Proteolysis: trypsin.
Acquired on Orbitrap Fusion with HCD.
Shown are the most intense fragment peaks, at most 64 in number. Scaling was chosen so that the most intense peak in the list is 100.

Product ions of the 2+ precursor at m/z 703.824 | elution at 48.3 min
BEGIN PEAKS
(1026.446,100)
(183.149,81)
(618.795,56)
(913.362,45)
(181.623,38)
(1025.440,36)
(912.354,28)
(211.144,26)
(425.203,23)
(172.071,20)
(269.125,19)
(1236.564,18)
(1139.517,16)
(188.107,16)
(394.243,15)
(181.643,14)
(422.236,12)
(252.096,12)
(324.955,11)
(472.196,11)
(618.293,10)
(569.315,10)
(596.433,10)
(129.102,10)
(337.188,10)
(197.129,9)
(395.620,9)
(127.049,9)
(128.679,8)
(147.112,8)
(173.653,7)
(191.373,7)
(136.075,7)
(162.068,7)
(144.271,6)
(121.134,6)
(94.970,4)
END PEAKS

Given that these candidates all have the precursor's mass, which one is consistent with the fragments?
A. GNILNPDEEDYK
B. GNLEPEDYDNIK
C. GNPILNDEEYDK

Best fit: C
b and y ions matched to peaks: 4 for A, 3 for B and 7 for C.

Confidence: 0.99
Matched peaks:
- y1-H2O, 129.102
- imm Y, 136.075
- y1, 147.112
- b2, 172.071
- b3-NH3, 252.096
- b3, 269.125
- y3, 425.203
- y10++, 618.293
- y7, 912.354
- y8, 1025.440